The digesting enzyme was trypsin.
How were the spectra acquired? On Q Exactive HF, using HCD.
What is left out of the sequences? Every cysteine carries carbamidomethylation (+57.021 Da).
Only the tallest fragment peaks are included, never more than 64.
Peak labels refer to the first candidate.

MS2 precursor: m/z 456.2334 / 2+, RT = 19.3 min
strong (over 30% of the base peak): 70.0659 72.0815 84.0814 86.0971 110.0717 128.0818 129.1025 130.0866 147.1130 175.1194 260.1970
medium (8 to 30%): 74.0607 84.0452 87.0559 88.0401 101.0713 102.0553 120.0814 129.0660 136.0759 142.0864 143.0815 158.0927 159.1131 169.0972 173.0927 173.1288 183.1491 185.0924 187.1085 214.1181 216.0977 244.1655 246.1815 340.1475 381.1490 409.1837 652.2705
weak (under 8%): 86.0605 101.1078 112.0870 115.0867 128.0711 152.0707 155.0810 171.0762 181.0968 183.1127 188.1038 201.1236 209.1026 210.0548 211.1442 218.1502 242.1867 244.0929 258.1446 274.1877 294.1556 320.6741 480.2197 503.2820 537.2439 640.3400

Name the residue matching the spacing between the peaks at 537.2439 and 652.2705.
They sit 115.0266 apart, and that matches aspartate (D) (residue mass 115.0269).

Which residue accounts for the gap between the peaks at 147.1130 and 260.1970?
The gap amounts to 113.0840; the matching residue is leucine or isoleucine (L/I) at residue mass 113.0841.

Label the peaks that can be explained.
147.1130 = y1+, 260.1970 = y2+, 503.2820 = y5+, 640.3400 = y6+, 320.6741 = y6++, 409.1837 = b4+, 480.2197 = b5+, 537.2439 = b6+, 652.2705 = b7+, 129.1025 = y1-H2O+, 130.0866 = y1-NH3+, 242.1867 = y2-H2O+, 88.0401 = a1+, 244.0929 = AGD internal, 294.1556 = GVH internal, 381.1490 = HAGD internal, 72.0815 = imm. V, 84.0814 = imm. K-NH3, 86.0971 = imm. L/I, 101.1078 = imm. K, 110.0717 = imm. H

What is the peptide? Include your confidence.
* DGVHAGDIK [99%]

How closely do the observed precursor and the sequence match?
m/z calculated: 456.2327. Resulting error: +1.5 ppm.

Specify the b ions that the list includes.
b4, b5, b6 and b7.